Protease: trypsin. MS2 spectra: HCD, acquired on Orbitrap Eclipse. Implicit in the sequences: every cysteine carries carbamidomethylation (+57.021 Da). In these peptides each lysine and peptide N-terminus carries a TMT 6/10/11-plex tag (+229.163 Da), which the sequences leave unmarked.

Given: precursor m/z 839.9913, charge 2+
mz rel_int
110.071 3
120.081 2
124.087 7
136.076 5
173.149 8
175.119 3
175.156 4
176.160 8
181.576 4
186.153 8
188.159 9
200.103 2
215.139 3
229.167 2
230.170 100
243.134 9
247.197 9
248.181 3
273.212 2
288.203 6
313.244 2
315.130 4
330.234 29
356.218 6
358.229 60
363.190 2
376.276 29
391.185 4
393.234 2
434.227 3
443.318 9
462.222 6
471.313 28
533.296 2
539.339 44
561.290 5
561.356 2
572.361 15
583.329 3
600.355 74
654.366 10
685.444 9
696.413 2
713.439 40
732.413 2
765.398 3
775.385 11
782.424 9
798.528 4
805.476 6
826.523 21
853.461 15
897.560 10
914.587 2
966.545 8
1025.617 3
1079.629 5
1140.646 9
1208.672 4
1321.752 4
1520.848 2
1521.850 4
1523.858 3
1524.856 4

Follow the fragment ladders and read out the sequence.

The precursor's neutral mass is 1677.968 Da, given m/z 839.9913 and charge 2+.

y ions read from the C-terminal end; the starting point is water plus a proton (19.018):
y1 376.276: +357.258 = K(+229.16)
y2 539.339: +163.063 = Y
y3 654.366: +115.027 = D
y4 782.424: +128.058 = Q
y5 853.461: +71.037 = A
y6 966.545: +113.084 = L/I
y7 1079.629: +113.084 = L/I
y8 1208.672: +129.043 = E
y9 1321.752: +113.080 = L/I
MH+ exceeds the last y ion by 357.22, corresponding to Q with the terminal +229.16

b series, N-terminal residue first, counted from a proton (1.007):
b1 358.229: +357.222 = Q with the terminal +229.16
b2 471.313: +113.084 = L/I
b3 600.355: +129.042 = E
b4 713.439: +113.084 = L/I
b5 826.523: +113.084 = L/I
b6 897.560: +71.037 = A
b7 1025.617: +128.057 = Q
b8 1140.646: +115.029 = D
Gap from the last b ion to MH+ - H2O: 520.32 = a gap that fits K(+229.16) + Y (order open)

The sequence assigned to this spectrum is QLELLAQDYK, and its computed mass is 1677.971 Da. These steps cannot tell L from I.

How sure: 99%
Fragment annotation:
tag ion	230.170
b3	600.355
b1	358.229
y2	539.339
b4	713.439
a1	330.234
y1	376.276
b2	471.313
b5	826.523
y5	853.461
a3	572.361
b6	897.560
y3	654.366
y4	782.424
a2	443.318
a4	685.444
internal LE	243.134
b8	1140.646
y6	966.545
internal LEL	356.218
y7	1079.629
imm(Y)	136.076
a5	798.528
y8	1208.672
y9	1321.752
internal AQD	315.130
internal LE-28	215.139
y4-17	765.398
b7	1025.617
b3-17	583.329
b4-17	696.413
internal AQ	200.103